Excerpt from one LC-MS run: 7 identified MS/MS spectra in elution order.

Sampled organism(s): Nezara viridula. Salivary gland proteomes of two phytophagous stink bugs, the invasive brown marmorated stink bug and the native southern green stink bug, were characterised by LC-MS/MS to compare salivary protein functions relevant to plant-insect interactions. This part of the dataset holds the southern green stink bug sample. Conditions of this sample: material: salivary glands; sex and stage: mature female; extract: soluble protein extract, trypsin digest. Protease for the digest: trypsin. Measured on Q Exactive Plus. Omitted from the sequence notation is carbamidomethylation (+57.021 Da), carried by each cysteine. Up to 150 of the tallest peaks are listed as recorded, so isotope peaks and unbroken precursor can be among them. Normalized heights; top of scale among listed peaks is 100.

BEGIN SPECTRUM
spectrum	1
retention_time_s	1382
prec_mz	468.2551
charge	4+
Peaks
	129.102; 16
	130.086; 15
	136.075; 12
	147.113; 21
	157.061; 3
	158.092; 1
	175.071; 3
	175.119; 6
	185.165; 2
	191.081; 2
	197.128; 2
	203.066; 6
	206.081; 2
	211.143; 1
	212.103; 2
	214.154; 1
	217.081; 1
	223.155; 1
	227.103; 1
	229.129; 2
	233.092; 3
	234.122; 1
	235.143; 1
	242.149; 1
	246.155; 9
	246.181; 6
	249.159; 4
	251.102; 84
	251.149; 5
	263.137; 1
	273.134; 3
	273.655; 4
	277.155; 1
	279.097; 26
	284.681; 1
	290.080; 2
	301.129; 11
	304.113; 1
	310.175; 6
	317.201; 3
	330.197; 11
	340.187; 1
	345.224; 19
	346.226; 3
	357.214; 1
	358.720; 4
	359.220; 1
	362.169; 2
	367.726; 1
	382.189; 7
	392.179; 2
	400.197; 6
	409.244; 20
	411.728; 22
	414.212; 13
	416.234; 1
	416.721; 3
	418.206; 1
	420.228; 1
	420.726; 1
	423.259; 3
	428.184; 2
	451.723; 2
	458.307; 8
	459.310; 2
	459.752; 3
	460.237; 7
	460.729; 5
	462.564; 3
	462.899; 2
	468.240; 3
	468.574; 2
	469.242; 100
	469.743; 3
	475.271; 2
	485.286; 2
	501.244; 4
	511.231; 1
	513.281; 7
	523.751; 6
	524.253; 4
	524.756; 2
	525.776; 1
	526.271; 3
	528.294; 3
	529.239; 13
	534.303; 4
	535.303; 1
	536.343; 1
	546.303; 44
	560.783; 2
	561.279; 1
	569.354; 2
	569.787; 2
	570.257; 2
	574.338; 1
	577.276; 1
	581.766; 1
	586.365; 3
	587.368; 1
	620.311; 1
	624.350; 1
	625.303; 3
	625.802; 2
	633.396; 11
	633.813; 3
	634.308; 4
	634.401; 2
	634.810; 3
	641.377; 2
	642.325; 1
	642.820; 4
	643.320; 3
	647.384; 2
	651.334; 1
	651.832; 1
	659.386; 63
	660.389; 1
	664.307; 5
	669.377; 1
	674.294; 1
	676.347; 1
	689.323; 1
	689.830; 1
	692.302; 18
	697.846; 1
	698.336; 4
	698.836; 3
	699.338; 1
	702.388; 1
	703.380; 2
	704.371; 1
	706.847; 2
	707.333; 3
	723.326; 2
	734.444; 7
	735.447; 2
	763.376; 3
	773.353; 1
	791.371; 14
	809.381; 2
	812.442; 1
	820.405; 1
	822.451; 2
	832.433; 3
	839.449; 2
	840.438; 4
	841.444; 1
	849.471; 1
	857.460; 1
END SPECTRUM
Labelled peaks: 175.119 -> y(1), 246.155 -> y(2), 345.224 -> y(3), 458.307 -> y(4), 586.365 -> y(5), 460.237 -> y(12)^3, 242.149 -> b(2), 857.460 -> b(7), 642.820 -> b(11)^2, 706.847 -> b(12)^2, 158.092 -> y(1)-NH3, 229.129 -> y(2)-NH3, 574.338 -> b(5)-NH3, 702.388 -> b(6)-H2O, 703.380 -> b(6)-NH3, 839.449 -> b(7)-H2O, 840.438 -> b(7)-NH3, 420.228 -> b(7)-H2O^2, 525.776 -> b(9)-H2O^2, 526.271 -> b(9)-NH3^2, 569.787 -> b(10)-NH3^2, 633.813 -> b(11)-H2O^2, 634.308 -> b(11)-NH3^2, 697.846 -> b(12)-H2O^2, 698.336 -> b(12)-NH3^2, 214.154 -> a(2), 346.226 -> y(3) iso1, 420.726 -> b(7)-H2O^2 iso1, 459.310 -> y(4) iso1, 587.368 -> y(5) iso1, 634.810 -> b(11)-NH3^2 iso1, 643.320 -> b(11)^2 iso1, 698.836 -> b(12)-NH3^2 iso1, 699.338 -> b(12)-NH3^2 iso2, 841.444 -> b(7)-NH3 iso1
Plausible peptides:
1. QLLHVEHPNSEQIVAR [90%]

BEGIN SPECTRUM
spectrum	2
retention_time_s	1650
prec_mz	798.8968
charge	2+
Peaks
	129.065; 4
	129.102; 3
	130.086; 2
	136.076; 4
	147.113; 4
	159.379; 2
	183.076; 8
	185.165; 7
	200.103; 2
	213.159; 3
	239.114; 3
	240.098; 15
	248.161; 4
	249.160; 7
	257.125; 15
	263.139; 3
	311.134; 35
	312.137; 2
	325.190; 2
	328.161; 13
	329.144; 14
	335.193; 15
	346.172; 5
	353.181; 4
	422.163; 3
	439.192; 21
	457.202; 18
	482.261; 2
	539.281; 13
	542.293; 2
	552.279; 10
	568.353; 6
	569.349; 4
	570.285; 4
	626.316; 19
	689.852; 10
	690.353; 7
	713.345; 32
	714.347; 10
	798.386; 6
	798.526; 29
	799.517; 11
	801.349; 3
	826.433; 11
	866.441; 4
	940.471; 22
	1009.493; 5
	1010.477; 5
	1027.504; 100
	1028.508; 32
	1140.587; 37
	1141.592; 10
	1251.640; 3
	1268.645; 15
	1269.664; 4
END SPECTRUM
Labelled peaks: 147.113 -> y(1), 248.161 -> y(2), 335.193 -> y(3), 482.261 -> y(4), 539.281 -> y(5), 626.316 -> y(6), 713.345 -> y(7), 826.433 -> y(8), 940.471 -> y(9), 1027.504 -> y(10), 1140.587 -> y(11), 1268.645 -> y(12), 329.144 -> b(3), 457.202 -> b(4), 570.285 -> b(5), 129.102 -> y(1)-H2O, 130.086 -> y(1)-NH3, 1009.493 -> y(10)-H2O, 1010.477 -> y(10)-NH3, 689.852 -> y(13)-H2O^2, 183.076 -> b(2)-H2O, 311.134 -> b(3)-H2O, 439.192 -> b(4)-H2O, 552.279 -> b(5)-H2O, 866.441 -> b(8)-H2O, 542.293 -> a(5), 200.103 -> AQ internal, 257.125 -> QQ internal, 328.161 -> AQQ internal, 312.137 -> b(3)-H2O iso1, 690.353 -> y(13)-H2O^2 iso1, 714.347 -> y(7) iso1, 1028.508 -> y(10) iso1, 1141.592 -> y(11) iso1
Plausible peptides:
1. EAQQISNLSSGFSTK [99%]

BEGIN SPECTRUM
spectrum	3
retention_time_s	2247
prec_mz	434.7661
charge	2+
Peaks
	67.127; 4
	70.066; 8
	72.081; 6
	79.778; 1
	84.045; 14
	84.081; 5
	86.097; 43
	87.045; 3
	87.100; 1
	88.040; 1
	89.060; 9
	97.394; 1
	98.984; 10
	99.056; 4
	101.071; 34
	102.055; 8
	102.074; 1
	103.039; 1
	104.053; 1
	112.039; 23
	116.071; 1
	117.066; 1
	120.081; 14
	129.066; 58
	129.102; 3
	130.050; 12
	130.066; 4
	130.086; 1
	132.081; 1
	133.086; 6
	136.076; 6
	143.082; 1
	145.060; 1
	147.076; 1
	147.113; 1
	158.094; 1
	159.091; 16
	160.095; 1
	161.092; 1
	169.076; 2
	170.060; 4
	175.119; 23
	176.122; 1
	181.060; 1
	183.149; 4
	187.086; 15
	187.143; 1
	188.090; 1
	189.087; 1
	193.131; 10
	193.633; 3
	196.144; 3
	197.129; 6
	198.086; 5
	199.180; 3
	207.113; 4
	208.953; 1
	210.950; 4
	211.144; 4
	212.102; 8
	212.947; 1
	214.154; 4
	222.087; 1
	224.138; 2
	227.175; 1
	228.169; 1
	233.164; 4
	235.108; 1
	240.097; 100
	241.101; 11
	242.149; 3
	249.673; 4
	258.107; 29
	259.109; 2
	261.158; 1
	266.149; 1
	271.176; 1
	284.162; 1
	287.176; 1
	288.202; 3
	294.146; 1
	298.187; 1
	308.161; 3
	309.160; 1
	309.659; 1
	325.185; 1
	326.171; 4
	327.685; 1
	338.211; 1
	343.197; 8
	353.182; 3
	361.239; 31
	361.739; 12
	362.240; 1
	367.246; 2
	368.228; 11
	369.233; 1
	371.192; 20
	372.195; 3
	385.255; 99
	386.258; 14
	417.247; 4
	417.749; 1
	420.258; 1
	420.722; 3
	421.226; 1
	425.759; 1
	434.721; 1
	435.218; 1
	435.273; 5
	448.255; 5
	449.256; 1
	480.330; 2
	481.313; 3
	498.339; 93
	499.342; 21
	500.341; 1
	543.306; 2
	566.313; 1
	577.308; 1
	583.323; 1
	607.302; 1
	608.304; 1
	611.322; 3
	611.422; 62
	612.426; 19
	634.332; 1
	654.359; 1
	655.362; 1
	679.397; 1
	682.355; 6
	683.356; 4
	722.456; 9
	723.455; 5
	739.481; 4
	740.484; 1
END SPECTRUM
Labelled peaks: 175.119 -> y(1), 288.202 -> y(2), 385.255 -> y(3), 498.339 -> y(4), 249.673 -> y(4)^2, 611.422 -> y(5), 739.481 -> y(6), 130.050 -> b(1), 258.107 -> b(2), 371.192 -> b(3), 158.094 -> y(1)-NH3, 271.176 -> y(2)-NH3, 367.246 -> y(3)-H2O, 368.228 -> y(3)-NH3, 480.330 -> y(4)-H2O, 481.313 -> y(4)-NH3, 722.456 -> y(6)-NH3, 240.097 -> b(2)-H2O, 353.182 -> b(3)-H2O, 102.055 -> a(1), 343.197 -> a(3), 425.759 -> precursor-H2O^2, 183.149 -> LP-CO internal, 199.180 -> IL-CO internal, 211.144 -> LP internal, 214.154 -> QI-CO internal, 227.175 -> IL internal, 242.149 -> QI internal, 70.066 -> P immonium, 84.045 -> Q-NH3 immonium, 86.097 -> L/I immonium, 101.071 -> Q immonium, 87.100 -> L/I immonium iso1, 102.074 -> Q immonium iso1, 176.122 -> y(1) iso1, 241.101 -> b(2)-H2O iso1, 259.109 -> b(2) iso1, 369.233 -> y(3)-NH3 iso1, 372.195 -> b(3) iso1, 386.258 -> y(3) iso1, 499.342 -> y(4) iso1, 500.341 -> y(4) iso2, 612.426 -> y(5) iso1, 723.455 -> y(6)-NH3 iso1, 740.484 -> y(6) iso1
Plausible peptides:
1. (+42.01)-SQILPIR [99%]

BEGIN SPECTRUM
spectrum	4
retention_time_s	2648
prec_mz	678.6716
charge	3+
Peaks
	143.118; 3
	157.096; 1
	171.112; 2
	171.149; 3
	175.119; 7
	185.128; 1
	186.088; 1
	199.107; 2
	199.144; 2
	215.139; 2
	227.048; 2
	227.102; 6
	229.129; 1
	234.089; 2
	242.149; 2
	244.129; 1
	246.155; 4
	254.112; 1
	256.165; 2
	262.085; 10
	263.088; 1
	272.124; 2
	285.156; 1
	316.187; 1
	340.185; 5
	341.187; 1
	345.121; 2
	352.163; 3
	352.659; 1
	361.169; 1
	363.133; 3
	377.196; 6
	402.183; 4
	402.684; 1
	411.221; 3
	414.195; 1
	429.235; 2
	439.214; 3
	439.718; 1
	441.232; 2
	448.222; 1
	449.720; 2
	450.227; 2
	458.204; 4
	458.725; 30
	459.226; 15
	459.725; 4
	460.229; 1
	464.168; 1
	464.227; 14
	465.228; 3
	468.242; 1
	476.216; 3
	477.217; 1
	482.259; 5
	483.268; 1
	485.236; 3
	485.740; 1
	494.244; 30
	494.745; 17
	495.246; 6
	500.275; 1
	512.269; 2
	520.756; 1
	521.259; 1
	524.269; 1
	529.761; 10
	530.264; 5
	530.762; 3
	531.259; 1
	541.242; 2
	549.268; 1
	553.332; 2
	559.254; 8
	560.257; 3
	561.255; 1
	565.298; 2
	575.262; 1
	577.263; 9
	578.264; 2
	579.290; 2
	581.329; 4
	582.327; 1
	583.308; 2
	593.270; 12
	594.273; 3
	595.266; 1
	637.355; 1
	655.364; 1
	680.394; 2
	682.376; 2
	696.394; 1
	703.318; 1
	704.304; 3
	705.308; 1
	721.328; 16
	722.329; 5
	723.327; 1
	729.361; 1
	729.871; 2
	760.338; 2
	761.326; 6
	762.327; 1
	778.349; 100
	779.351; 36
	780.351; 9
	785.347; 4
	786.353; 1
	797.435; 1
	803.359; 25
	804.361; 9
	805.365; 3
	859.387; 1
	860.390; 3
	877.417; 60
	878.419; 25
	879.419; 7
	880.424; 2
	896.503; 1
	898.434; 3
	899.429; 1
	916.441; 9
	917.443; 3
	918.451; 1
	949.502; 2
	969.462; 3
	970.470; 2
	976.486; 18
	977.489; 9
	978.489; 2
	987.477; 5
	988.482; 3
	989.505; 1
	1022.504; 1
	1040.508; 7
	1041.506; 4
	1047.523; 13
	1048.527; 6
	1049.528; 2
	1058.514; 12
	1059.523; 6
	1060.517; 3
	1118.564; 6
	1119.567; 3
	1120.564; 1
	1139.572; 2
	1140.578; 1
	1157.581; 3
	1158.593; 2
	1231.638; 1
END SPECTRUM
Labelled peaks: 175.119 -> y(1), 246.155 -> y(2), 377.196 -> y(3), 464.227 -> y(4), 593.270 -> y(5), 721.328 -> y(6), 361.169 -> y(6)^2, 778.349 -> y(7), 877.417 -> y(8), 439.214 -> y(8)^2, 976.486 -> y(9), 1047.523 -> y(10), 524.269 -> y(10)^2, 1118.564 -> y(11), 1231.638 -> y(12), 262.085 -> b(2), 363.133 -> b(3), 476.216 -> b(4), 577.263 -> b(5), 803.359 -> b(7), 916.441 -> b(8), 987.477 -> b(9), 1058.514 -> b(10), 1157.581 -> b(11), 229.129 -> y(2)-NH3, 575.262 -> y(5)-H2O, 703.318 -> y(6)-H2O, 704.304 -> y(6)-NH3, 352.163 -> y(6)-H2O^2, 760.338 -> y(7)-H2O, 761.326 -> y(7)-NH3, 860.390 -> y(8)-NH3, 345.121 -> b(3)-H2O, 458.204 -> b(4)-H2O, 559.254 -> b(5)-H2O, 785.347 -> b(7)-H2O, 898.434 -> b(8)-H2O, 969.462 -> b(9)-H2O, 1040.508 -> b(10)-H2O, 1139.572 -> b(11)-H2O, 234.089 -> a(2), 448.222 -> a(4), 549.268 -> a(5), 143.118 -> AV-CO internal, 157.096 -> VG internal, 171.112 -> AV internal, 171.149 -> VV-CO internal, 185.128 -> LA internal, 186.088 -> GQ internal, 199.107 -> TP internal, 199.144 -> VV internal, 215.139 -> TL internal, 227.102 -> PE internal, 242.149 -> AAV internal, 256.165 -> LAA internal, 285.156 -> VGQ internal, 316.187 -> TLT internal, 340.185 -> PEL internal, 411.221 -> PELA internal, 414.195 -> VGQE internal, 441.232 -> LTPE internal, 482.259 -> PELAA internal, 581.329 -> PELAAV internal, 263.088 -> b(2) iso1, 341.187 -> PEL internal iso1, 439.718 -> y(8)^2 iso1, 465.228 -> y(4) iso1, 477.217 -> b(4) iso1, 560.257 -> b(5)-H2O iso1, 561.255 -> b(5)-H2O iso2, 578.264 -> b(5) iso1, 594.273 -> y(5) iso1, 705.308 -> y(6)-NH3 iso1, 722.329 -> y(6) iso1, 723.327 -> y(6) iso2, 762.327 -> y(7)-NH3 iso1, 779.351 -> y(7) iso1, 780.351 -> y(7) iso2, 786.353 -> b(7)-H2O iso1, 804.361 -> b(7) iso1, 805.365 -> b(7) iso2, 878.419 -> y(8) iso1, 879.419 -> y(8) iso2, 880.424 -> y(8) iso3, 917.443 -> b(8) iso1, 918.451 -> b(8) iso2, 970.470 -> b(9)-H2O iso1, 977.489 -> y(9) iso1, 978.489 -> y(9) iso2, 988.482 -> b(9) iso1, 1041.506 -> b(10)-H2O iso1, 1048.527 -> y(10) iso1, 1049.528 -> y(10) iso2, 1059.523 -> b(10) iso1, 1060.517 -> b(10) iso2, 1119.567 -> y(11) iso1, 1120.564 -> y(11) iso2, 1140.578 -> b(11)-H2O iso1, 1158.593 -> b(11) iso1
Plausible peptides:
1. TCTLTPELAAVVGQESMAR [99%]

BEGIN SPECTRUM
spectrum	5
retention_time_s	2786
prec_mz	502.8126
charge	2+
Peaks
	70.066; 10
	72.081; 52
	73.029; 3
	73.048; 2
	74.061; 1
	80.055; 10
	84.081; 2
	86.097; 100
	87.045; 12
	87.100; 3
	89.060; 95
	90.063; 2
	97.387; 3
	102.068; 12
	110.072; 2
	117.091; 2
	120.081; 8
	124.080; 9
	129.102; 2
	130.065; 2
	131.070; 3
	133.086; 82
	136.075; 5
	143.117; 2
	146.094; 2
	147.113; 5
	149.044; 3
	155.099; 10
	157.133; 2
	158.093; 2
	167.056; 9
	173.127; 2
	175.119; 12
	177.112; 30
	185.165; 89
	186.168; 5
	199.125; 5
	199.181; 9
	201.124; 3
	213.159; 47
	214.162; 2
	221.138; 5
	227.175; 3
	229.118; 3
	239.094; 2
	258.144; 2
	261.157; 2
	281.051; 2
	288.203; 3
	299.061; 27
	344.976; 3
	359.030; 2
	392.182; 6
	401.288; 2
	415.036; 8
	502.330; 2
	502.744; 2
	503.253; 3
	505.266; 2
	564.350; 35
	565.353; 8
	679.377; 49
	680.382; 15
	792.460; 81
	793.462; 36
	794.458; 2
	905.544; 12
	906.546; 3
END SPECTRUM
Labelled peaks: 175.119 -> y(1), 288.203 -> y(2), 401.288 -> y(3), 564.350 -> y(4), 679.377 -> y(5), 792.460 -> y(6), 905.544 -> y(7), 213.159 -> b(2), 158.093 -> y(1)-NH3, 185.165 -> a(2), 199.181 -> LI-CO internal, 201.124 -> ID-CO internal, 227.175 -> LI internal, 229.118 -> ID internal, 392.182 -> IDY internal, 505.266 -> LIDY internal, 72.081 -> V immonium, 86.097 -> L/I immonium, 136.075 -> Y immonium, 87.100 -> L/I immonium iso1, 186.168 -> a(2) iso1, 214.162 -> b(2) iso1, 565.353 -> y(4) iso1, 680.382 -> y(5) iso1, 793.462 -> y(6) iso1, 794.458 -> y(6) iso2, 906.546 -> y(7) iso1
Plausible peptides:
1. VLIDYLLR [99%]

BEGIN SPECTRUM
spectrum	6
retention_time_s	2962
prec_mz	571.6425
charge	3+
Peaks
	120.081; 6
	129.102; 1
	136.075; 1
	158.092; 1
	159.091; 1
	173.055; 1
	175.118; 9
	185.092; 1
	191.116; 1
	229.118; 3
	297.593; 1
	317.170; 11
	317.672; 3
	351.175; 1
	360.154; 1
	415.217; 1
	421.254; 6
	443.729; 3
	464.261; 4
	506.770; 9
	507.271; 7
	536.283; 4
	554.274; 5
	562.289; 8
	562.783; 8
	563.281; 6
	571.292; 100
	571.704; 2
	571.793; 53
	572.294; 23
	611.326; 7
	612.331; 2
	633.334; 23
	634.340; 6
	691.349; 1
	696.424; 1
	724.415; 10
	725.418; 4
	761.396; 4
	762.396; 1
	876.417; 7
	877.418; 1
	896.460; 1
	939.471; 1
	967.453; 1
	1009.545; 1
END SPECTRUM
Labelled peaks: 175.118 -> y(1), 421.254 -> y(3), 536.283 -> y(4), 633.334 -> y(5), 317.170 -> y(5)^2, 761.396 -> y(7), 876.417 -> y(8), 351.175 -> b(3), 464.261 -> b(4), 611.326 -> b(5), 724.415 -> b(6), 1009.545 -> b(9), 158.092 -> y(1)-NH3, 173.055 -> DG internal, 229.118 -> ID internal, 360.154 -> PDF internal, 120.081 -> F immonium, 317.672 -> y(5)^2 iso1, 612.331 -> b(5) iso1, 634.340 -> y(5) iso1, 725.418 -> b(6) iso1, 762.396 -> y(7) iso1, 877.418 -> y(8) iso1
Plausible peptides:
1. NVHLFLIDGAPDFVR [99%]

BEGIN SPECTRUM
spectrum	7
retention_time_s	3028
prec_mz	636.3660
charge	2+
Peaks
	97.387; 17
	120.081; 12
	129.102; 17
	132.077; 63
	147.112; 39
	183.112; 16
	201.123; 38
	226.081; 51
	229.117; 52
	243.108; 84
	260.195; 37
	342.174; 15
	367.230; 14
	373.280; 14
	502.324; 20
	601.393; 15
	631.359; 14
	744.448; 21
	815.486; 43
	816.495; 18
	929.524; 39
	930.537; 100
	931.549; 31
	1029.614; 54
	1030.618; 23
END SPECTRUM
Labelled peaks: 147.112 -> y(1), 260.195 -> y(2), 373.280 -> y(3), 502.324 -> y(4), 601.393 -> y(5), 930.537 -> y(8), 1029.614 -> y(9), 243.108 -> b(2), 342.174 -> b(3), 129.102 -> y(1)-H2O, 226.081 -> b(2)-NH3, 201.123 -> VE-CO internal, 229.117 -> VE internal, 1030.618 -> y(9) iso1
Plausible peptides:
1. NQVSELVELLK [99%]